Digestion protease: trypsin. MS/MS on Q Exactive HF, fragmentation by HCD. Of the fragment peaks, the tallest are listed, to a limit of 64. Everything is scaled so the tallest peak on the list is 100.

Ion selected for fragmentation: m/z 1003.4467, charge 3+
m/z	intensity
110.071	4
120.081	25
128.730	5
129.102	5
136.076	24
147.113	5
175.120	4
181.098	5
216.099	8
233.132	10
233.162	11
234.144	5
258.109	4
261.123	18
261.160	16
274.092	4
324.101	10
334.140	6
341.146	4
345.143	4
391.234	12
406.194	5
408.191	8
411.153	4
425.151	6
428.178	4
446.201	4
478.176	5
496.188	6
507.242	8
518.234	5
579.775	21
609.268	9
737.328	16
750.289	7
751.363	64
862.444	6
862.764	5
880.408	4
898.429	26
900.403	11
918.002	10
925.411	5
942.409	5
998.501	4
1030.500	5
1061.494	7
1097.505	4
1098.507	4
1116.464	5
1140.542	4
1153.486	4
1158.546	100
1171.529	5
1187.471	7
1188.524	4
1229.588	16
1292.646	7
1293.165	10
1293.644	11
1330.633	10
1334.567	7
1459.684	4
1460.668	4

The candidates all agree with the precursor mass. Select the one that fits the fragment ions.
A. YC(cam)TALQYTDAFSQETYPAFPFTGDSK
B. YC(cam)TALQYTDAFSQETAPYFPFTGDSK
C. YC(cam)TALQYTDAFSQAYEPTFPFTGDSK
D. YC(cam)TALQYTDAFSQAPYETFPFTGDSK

Answer B: YC(cam)TALQYTDAFSQETAPYFPFTGDSK. Matching the b and y ions to the spectrum gives 17 for A, 20 for B, 15 for C and 15 for D.

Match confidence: confident
Explained peaks: 1158.546 (y10+), 751.363 (y7+), 898.429 (y8+), 120.081 (imm. F), 136.076 (imm. Y), 579.775 (y10++), 261.123 (internal PY), 737.328 (b6+), 1229.588 (y11+), 900.403 (b7+), 1330.633 (y12+), 324.101 (b2+), 609.268 (b5+), 507.242 (y5+), 408.191 (internal PYF), 216.099 (internal SQ), 1334.567 (b11+), 1061.494 (y9+), 496.188 (b4+), 425.151 (b3+), 334.140 (internal DAF), 478.176 (b4-H2O+), 129.102 (y1-H2O+), 147.113 (y1+), 1116.464 (b9+), 406.194 (y4+), 234.144 (y2+), 345.143 (internal SQE), 1140.542 (y10-H2O+), 1459.684 (y13+), 258.109 (internal QE), 880.408 (y8-H2O+)